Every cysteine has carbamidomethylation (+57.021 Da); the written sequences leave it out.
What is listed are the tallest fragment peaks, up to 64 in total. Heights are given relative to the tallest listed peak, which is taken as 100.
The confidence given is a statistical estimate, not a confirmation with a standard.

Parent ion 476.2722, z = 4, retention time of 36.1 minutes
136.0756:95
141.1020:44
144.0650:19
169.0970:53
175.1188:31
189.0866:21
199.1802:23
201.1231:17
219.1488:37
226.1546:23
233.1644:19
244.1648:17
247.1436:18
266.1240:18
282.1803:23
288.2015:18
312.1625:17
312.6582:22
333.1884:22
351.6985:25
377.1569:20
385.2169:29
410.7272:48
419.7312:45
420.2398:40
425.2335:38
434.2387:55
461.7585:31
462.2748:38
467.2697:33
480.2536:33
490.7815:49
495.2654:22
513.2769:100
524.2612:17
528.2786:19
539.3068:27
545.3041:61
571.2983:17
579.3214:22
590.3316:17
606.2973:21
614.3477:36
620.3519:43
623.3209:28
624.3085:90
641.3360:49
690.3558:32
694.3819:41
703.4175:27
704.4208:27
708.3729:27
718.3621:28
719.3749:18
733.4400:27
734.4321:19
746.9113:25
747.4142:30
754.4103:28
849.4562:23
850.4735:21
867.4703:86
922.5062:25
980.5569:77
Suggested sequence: PALLHSTFIPALQGAHTK
Probability: 0.99
Other candidates: nothing close
Theoretical neutral mass: 1901.0523 Da; Precursor mass error: +3.9 ppm; Cleavages seen: 8 of 17; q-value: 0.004; Neutral mass: 1901.060 Da; Residues the ladder does not order: P1-A2, L4-F8, A11-L12, G14-A15, H16-K18
What each peak is:
y5: 513.2769
y6-NH3: 624.3085
b8: 867.4703
b9: 980.5569
b8^2: 434.2387
b2: 169.0970
y6: 641.3360
b9^2: 490.7815
a2: 141.1020
b8-H2O^2: 425.2335
y9^2: 461.7585
y3: 385.2169
y6-H2O: 623.3209
b10^2: 539.3068
b7-H2O^2: 351.6985
y9: 922.5062
b3: 282.1803
b8-H2O: 849.4562
y6-NH3^2: 312.6582
y5-H2O: 495.2654
int ST: 189.0866
int GAH: 266.1240
y6-H2O^2: 312.1625

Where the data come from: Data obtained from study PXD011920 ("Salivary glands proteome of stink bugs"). Protease: trypsin. Measurements were performed with Q Exactive Plus as the instrument.